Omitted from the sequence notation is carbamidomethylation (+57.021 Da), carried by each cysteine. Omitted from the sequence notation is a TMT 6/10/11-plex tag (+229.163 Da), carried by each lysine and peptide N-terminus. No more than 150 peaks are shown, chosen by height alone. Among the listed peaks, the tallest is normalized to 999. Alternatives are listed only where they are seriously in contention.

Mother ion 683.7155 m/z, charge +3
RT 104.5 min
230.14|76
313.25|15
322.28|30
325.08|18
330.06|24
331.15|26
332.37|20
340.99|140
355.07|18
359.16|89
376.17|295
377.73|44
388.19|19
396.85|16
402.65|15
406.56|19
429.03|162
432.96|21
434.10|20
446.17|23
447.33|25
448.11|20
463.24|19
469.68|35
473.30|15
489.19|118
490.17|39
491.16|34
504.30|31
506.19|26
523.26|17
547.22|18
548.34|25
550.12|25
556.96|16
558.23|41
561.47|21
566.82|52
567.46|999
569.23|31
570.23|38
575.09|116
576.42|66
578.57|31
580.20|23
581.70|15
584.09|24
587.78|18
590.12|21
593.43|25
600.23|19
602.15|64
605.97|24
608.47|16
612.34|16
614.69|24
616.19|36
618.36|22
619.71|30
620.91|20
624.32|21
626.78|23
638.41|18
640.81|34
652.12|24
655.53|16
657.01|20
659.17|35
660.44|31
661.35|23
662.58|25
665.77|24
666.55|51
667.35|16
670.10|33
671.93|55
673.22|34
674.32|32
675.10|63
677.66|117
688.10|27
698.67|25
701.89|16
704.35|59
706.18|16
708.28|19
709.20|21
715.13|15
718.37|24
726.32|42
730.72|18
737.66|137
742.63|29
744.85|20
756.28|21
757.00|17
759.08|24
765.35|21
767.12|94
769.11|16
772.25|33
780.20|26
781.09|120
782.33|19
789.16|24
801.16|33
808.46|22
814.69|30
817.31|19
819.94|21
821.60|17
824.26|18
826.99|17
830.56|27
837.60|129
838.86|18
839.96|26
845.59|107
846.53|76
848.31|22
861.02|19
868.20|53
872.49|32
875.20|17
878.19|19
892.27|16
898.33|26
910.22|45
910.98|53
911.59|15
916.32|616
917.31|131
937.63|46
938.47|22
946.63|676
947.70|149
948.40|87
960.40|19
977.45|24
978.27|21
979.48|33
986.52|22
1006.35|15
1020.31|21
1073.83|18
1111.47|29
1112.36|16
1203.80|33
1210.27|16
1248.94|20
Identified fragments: none
Peptide candidates: unknown

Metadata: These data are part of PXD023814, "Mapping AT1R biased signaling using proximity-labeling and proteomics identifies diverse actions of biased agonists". This one is from Homo sapiens. Sample details: material: cells (streptavidin-enriched proximity-labeled proteins); genotype: doxycycline-inducible AT1R-APEX overexpression; extract: biotin-streptavidin enrichment; method: TMT multiplexed labeling, Orbitrap. Protein cleavage by trypsin. Fragmentation: CID. Fragment tolerance: 0.5 m/z.